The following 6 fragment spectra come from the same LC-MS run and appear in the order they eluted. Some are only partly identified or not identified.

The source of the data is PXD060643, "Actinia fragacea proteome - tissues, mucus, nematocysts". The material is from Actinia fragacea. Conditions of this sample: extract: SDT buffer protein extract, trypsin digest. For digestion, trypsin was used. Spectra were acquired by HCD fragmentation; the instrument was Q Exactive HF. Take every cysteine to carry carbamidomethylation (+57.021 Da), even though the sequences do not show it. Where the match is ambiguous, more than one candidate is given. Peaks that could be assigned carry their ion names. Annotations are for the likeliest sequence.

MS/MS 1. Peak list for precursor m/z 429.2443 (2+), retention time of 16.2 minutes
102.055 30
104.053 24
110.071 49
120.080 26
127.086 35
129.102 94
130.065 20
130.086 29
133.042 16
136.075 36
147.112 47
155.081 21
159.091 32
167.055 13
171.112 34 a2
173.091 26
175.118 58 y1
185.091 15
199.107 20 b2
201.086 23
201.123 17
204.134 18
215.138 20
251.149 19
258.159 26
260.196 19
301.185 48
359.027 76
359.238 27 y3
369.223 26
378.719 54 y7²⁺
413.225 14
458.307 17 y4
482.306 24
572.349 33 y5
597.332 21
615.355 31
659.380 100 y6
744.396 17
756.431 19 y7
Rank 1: TPSNVLAR
ID confidence: high
Modifications: none
Mass error: -3.1 ppm
Matched intensity: 28%
Source protein: RuvB-like helicase (LOC116289581, A0A6P8HIC3)
Stretches of unproven order: L6-A7

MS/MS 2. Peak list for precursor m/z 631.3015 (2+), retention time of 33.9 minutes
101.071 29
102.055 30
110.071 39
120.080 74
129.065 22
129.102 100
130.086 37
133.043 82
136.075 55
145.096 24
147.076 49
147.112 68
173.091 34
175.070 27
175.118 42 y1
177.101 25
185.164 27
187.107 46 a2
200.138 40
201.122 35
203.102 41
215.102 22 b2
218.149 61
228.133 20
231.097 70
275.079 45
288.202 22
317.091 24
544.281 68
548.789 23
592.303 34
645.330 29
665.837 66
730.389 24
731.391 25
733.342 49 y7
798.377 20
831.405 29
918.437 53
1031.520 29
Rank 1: DVNSLSDGDLAR
ID confidence: low

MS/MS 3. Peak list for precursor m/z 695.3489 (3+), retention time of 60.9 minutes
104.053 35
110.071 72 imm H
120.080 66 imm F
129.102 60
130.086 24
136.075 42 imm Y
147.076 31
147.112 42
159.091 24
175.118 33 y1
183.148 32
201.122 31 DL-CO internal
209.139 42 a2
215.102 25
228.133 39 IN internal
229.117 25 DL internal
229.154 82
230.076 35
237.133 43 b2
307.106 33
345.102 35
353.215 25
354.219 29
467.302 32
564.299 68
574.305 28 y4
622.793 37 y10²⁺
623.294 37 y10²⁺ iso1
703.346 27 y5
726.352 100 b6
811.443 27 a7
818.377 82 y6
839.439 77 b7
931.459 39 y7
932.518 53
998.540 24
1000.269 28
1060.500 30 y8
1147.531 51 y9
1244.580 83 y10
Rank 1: HVINFDLPSEIDEYVHR via the M+1 peak
ID confidence: high
Modifications: none
Matched intensity: 58%
Source protein: RNA helicase (LOC116298175, A0A6P8I1J2)
Stretches of unproven order: H1-V2, I3-D6, Y14-H16

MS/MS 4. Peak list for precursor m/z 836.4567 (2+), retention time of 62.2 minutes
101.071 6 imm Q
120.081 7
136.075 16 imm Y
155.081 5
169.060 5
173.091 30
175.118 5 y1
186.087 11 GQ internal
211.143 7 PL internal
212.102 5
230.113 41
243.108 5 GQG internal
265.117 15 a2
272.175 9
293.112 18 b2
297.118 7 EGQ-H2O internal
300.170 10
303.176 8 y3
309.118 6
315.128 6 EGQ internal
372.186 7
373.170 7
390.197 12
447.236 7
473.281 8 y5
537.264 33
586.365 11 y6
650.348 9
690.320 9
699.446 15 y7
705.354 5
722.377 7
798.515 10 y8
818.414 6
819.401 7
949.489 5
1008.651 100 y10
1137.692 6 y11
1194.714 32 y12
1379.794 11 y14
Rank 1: YEGQGEPLVIIAVAGR
ID confidence: high
Modifications: none
Mass error: -0.2 ppm
Matched intensity: 57%
Source protein: Multifunctional protein ADE2-like (LOC116293642, A0A6P8HPG3)
Stretches of unproven order: Y1-E2, G3-Q4, P7-L8, A12-V13, A14-G15

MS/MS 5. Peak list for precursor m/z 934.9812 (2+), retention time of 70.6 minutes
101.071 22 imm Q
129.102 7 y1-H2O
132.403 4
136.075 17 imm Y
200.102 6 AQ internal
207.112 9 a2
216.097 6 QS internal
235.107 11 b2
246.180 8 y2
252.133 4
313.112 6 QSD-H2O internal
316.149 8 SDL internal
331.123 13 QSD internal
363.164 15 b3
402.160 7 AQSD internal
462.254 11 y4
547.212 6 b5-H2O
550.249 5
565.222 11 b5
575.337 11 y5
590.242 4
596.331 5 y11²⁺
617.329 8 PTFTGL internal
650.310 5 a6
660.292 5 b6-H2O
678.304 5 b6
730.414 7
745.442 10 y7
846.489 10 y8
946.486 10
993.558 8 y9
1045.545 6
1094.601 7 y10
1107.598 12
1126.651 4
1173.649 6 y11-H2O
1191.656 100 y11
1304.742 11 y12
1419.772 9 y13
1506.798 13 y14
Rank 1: YAQSDLPTFTGLITDVK
ID confidence: high
Modifications: none
Mass error: -4.8 ppm
Matched intensity: 87%
Source protein: Neutral and basic amino acid transport protein rBAT-like (LOC116304662, A0A6P8ITS1)
Stretches of unproven order: Y1-A2, G11-L12, T14-D15, V16-K17

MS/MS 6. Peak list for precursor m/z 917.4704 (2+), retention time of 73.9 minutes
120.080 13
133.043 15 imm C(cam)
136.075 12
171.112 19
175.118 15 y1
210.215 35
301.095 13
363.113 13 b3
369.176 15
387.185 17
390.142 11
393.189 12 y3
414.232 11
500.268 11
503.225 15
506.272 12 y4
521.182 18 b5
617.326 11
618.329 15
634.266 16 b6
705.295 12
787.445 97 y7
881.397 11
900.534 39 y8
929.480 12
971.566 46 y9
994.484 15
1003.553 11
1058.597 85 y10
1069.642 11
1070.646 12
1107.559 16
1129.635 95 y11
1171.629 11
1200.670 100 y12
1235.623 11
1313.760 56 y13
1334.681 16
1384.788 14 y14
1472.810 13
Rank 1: AMCSALAASALPALIMSR
ID confidence: high
Modifications: only the fixed ones
Mass error: -2.6 ppm
Matched intensity: 65%
Source protein: 60S ribosomal protein L4-like (LOC116300912, A0A6P8IGA8)
Stretches of unproven order: A1-C3, P12-L14, M16-S17